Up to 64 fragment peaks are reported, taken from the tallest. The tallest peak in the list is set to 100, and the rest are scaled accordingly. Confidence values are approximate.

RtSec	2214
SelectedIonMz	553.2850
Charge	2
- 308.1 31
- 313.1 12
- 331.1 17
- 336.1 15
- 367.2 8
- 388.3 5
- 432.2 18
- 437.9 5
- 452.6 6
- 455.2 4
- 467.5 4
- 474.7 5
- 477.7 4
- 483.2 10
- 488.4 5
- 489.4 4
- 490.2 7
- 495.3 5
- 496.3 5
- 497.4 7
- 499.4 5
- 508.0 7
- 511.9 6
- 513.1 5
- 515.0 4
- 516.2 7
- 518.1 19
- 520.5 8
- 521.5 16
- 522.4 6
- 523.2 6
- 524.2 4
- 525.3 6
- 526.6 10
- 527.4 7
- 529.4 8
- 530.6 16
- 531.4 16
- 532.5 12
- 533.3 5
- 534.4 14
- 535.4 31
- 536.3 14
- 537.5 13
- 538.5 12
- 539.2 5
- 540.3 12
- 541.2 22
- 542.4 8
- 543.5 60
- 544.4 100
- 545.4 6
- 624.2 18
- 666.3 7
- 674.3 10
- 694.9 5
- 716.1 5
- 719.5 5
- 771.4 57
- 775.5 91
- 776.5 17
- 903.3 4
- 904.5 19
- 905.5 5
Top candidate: (cam)-GSEPFVTGVR
Confidence in the match: 80%
Precursor neutral mass: 1104.555 Da
Peak assignments:
  313.1 b(3)-H2O or y(3)-H2O
  331.1 b(3) or y(3)
  432.2 y(4)
  544.4 parent-H2O²⁺
  674.3 b(6)
  775.5 y(7)
  776.5 y(7) iso1
  904.5 y(8)
  905.5 y(8) iso1

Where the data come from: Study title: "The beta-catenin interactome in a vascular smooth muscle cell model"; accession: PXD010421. Organism of origin: Rattus norvegicus. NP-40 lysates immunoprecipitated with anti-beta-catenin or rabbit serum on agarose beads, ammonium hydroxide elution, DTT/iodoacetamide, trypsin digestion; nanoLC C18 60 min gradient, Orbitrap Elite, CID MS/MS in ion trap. Sample details: strain: A10 (ATCC CRL-1476); material: aortic vascular smooth muscle cells; medium: high glucose DMEM with 10% fetal bovine serum; treatment: rabbit serum control pull-down; extract: immunoprecipitate eluate. Protein digestion was performed with trypsin. Instrument: LTQ Orbitrap Elite; fragmentation: CID. MS2 resolution: low (0.5 m/z tolerance).